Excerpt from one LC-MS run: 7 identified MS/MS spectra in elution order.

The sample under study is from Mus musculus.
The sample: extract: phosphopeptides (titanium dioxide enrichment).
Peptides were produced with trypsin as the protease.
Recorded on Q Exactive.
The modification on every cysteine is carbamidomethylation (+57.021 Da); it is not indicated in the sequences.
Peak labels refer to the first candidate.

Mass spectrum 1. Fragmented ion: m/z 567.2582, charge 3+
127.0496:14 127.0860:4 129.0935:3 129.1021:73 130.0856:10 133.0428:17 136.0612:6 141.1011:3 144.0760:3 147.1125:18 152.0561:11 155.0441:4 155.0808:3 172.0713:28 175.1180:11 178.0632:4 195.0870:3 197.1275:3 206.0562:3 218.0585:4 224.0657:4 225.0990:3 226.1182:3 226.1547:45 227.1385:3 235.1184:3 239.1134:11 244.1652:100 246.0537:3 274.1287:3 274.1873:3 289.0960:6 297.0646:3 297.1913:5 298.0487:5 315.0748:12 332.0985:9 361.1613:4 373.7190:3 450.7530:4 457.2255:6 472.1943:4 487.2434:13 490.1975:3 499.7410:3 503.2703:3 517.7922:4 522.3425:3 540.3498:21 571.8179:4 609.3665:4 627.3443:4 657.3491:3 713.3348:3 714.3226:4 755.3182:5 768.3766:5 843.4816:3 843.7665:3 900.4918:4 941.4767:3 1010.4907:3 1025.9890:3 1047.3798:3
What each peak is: y1 +K 147.11, y2 +P 244.17, y5 +PAK 540.35, y9 2+ 499.74, b2 +NG 172.07, b3 +C 332.10, y1-H2O 129.10, y1-NH3 130.09, y2-H2O 226.15, y2-NH3 227.14, y6-H3PO4 609.37, y7-H3PO4 2+ 373.72, y8-H3PO4 843.48, y9-H3PO4 2+ 450.75, y11-H3PO4 2+ 571.82, b2-NH3 155.04, b3-NH3 315.07, a2 144.08, int(GP-CO) 127.09, int(GP) 155.08, int(GC) 218.06, int(PH) 235.12, int(CQ) 289.10, int(PAK) 297.19, Imm-C(cam) 133.04
Candidates, best first: {"NGCQLEGPHS(+79.97)PAKPK": 0.99}

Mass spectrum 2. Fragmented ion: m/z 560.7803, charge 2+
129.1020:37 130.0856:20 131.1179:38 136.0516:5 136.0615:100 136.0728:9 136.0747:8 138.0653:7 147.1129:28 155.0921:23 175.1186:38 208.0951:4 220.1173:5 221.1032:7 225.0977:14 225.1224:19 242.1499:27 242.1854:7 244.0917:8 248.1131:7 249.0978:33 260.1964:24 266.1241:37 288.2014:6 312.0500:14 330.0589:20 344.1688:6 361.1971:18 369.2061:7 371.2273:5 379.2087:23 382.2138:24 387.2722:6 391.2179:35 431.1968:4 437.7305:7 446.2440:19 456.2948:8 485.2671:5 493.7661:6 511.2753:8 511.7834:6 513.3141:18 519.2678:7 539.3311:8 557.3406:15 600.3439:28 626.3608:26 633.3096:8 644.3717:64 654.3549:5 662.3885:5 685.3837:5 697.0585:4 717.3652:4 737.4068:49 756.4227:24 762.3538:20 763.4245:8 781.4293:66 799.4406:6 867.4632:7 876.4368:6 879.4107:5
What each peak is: y1 +R 175.12, y2 +L 288.20, y3 +V 387.27, y7 879.41, b2 +LQ 242.15, b3 +H 379.21, y4-H3PO4 456.29, y5-H3PO4 557.34, y6-H3PO4 644.37, y7-H3PO4 781.43, y7-H3PO4 2+ 391.22, y7-H2O 2+ 431.20, b2-NH3 225.12, b3-H2O 361.20, precursor-H3PO4 2+ 511.78
Candidates, best first: {"LQHSTS(+79.97)VLR": 0.85, "LQHST(+79.97)SVLR": 0.10}
The fragments leave the site open.

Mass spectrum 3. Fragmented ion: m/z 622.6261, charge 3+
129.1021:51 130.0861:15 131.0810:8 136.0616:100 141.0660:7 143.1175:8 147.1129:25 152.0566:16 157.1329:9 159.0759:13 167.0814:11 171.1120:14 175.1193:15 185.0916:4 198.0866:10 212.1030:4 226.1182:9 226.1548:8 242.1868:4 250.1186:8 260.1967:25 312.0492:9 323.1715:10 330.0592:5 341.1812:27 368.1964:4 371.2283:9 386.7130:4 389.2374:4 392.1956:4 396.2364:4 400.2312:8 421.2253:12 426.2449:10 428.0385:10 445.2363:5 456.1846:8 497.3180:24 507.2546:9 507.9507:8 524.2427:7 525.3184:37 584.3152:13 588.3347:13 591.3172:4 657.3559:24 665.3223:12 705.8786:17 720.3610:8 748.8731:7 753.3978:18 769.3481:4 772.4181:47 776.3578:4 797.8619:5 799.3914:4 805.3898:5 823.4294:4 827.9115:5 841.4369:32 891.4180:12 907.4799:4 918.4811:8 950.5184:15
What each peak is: y1 +K 147.11, y2 +L 260.20, y3 +E 389.24, y5 +AQ 588.33, y7 +PS 772.42, y7 2+ 386.71, y15 2+ 769.35, y16 2+ +G 797.86, b2 +LG 171.11, y1-H2O 129.10, y1-NH3 130.09, y2-H2O 242.19, y3-H2O 371.23, y6-H2O 657.36, y8-H3PO4 841.44, y8-H3PO4 2+ 421.23, y11-H3PO4 2+ 591.32, y15-H3PO4 2+ 720.36, y16-H3PO4 2+ 748.87, y17-H3PO4 2+ 799.39, y18-H3PO4 2+ 827.91, b5-H2O 368.20, a2 143.12, int(PDK) 341.18
Candidates, best first: {"LGTGGGGSPDKS(+79.97)PSAQELK": 0.98}

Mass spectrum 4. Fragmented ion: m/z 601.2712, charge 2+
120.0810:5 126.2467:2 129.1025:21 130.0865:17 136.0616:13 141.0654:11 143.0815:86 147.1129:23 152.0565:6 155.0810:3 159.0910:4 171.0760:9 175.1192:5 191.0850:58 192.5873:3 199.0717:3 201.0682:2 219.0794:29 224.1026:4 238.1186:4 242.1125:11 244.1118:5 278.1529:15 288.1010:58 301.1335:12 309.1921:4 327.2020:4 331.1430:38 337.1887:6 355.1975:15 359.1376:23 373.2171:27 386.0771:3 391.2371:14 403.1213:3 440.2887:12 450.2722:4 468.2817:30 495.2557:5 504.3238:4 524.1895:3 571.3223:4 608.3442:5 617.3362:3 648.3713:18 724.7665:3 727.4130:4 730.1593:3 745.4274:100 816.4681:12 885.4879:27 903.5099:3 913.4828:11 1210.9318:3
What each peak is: y1 +K 147.11, y2 +M 278.15, y3 +L 391.24, y4 +L 504.32, y6 +GS 648.37, y7 +P 745.43, y7 2+ 373.22, y8 +A 816.47, b2 +SM 219.08, b3 +S(+79.97) 386.08, y1-H2O 129.10, y1-NH3 130.09, y7-H2O 727.41, y9-H3PO4 885.49, b2-H2O 201.07, b3-H3PO4 288.10, b4-H3PO4 359.14, a2 191.09, int(PG) 155.08, int(PGS-H2O) 224.10, int(PGS) 242.11, int(PGSL) 355.20, int(PGSLL) 468.28
Candidates, best first: {"SMS(+79.97)APGSLLMK": 0.90, "S(+79.97)MSAPGSLLMK": 0.05}
The fragments leave the site open.

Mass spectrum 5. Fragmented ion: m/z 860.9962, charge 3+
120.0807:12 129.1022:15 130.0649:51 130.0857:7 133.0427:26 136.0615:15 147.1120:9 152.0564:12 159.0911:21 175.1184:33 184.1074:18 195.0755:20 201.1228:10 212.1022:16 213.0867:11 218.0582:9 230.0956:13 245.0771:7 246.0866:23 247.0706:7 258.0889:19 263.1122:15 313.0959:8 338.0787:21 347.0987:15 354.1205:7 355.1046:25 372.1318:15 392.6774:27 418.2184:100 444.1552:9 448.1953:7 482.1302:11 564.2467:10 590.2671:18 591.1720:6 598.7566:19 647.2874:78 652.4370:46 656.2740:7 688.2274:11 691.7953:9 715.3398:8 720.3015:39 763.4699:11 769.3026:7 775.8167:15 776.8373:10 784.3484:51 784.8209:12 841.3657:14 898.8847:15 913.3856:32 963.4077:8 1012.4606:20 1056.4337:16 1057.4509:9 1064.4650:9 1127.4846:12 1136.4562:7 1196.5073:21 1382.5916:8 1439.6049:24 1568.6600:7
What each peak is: y1 +R 175.12, y3 +GW 418.22, y5 +GD 590.27, y6 +G 647.29, y7 +H 784.35, y7 2+ 392.68, y8 +E 913.39, y9 +V 1012.46, y10 +D 1127.48, y10 2+ 564.25, y13 2+ +GWS(+79.97) 769.30, b2 +NP 212.10, b3 +C 372.13, y8-H2O 2+ 448.20, y11-H3PO4 1196.51, y11-H3PO4 2+ 598.76, y12-H3PO4 1382.59, y12-H3PO4 2+ 691.80, y13-H3PO4 1439.60, y13-H3PO4 2+ 720.30, y14-H3PO4 1568.66, y14-H3PO4 2+ 784.82, y15-H3PO4 2+ 841.37, y16-H3PO4 2+ 898.88, y17-H3PO4 2+ 963.41, y19-H3PO4 2+ 1056.43, y20-H3PO4 2+ 1136.46, b2-NH3 195.08, b3-H2O 354.12, b3-NH3 355.10, a2 184.11, int(CG) 218.06, int(PC-CO) 230.10, int(ED) 245.08, int(PC) 258.09, int(CGE) 347.10, int(PCGE) 444.16, int(PCGEED) 688.23, Imm-C(cam) 133.04, Imm-W 159.09
Candidates, best first: {"NPCGEEDLEGWS(+79.97)DVEHGGDGWR": 0.99}

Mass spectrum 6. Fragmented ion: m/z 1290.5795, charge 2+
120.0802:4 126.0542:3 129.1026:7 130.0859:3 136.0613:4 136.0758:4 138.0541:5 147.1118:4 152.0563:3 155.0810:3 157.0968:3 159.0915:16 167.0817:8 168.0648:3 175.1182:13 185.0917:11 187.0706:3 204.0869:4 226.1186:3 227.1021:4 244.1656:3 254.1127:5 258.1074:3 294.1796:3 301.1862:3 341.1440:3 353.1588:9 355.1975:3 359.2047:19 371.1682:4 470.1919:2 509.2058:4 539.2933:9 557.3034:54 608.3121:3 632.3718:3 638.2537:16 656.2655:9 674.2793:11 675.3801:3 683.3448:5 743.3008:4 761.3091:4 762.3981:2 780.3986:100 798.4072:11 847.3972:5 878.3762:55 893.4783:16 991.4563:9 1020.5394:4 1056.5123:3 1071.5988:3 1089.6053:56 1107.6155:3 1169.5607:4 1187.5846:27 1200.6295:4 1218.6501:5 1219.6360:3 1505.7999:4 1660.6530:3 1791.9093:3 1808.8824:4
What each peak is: y1 +R 175.12, y3 +PS 359.20, y5 +PT 557.30, y8 +PGS(+79.97) 878.38, y9 +L 991.46, y11 +PV 1187.58, b6 674.28, b7 +S 761.31, y5-H2O 539.29, y7-H3PO4 683.34, y8-H3PO4 780.40, y9-H3PO4 893.48, y11-H3PO4 1089.61, y11-H2O 1169.56, y12-H3PO4 1218.65, y15-H3PO4 1505.80, y18-H3PO4 1808.88, b5-H2O 470.19, b6-H2O 656.27, b7-H2O 743.30, int(PG) 155.08, int(SP-CO) 157.10, int(SP-H2O) 167.08, int(SP) 185.09, int(EP) 227.10, int(PSW-H2O) 353.16, int(PSW) 371.17, Imm-W 159.09
Candidates, best first: {"ESSPSWSTDSSLEPVLPGS(+79.97)PTPSR": 0.90}

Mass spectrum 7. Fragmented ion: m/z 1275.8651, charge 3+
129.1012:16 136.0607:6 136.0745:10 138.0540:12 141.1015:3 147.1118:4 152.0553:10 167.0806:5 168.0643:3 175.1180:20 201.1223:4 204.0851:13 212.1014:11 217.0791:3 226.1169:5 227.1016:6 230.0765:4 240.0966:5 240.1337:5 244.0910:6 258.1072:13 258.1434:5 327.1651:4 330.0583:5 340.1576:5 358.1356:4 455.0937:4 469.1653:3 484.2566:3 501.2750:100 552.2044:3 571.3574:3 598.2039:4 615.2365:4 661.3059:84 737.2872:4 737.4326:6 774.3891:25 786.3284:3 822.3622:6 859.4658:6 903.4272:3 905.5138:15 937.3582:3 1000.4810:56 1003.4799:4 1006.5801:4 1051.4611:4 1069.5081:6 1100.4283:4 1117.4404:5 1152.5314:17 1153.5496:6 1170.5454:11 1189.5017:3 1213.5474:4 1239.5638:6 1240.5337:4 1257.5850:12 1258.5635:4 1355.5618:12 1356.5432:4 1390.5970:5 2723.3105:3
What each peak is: y1 +R 175.12, y4 +PTQ 501.28, y5 +C 661.31, y6 +L 774.39, y7 +E 903.43, y8 +P 1000.48, y11 +STS(+79.97) 1355.56, b3 +GAE 258.11, b6 +QDN 615.24, b10 1117.44, y9-H3PO4 1069.51, y10-H3PO4 1170.55, y11-H3PO4 1257.59, b3-H2O 240.10, b6-NH3 598.20, b9-NH3 937.36, b10-NH3 1100.43, int(NP) 212.10, int(PE) 227.10, int(DN) 230.08, int(SGL-H2O) 240.13, int(QD) 244.09, int(SGL) 258.14, int(PTQ) 327.17, int(PNQ) 340.16, int(QDN) 358.14, Imm-Y 136.07
Candidates, best first: {"GAEQDNPNQYSWGENYAASSGLMSTS(+79.97)PELCPTQR": 0.90}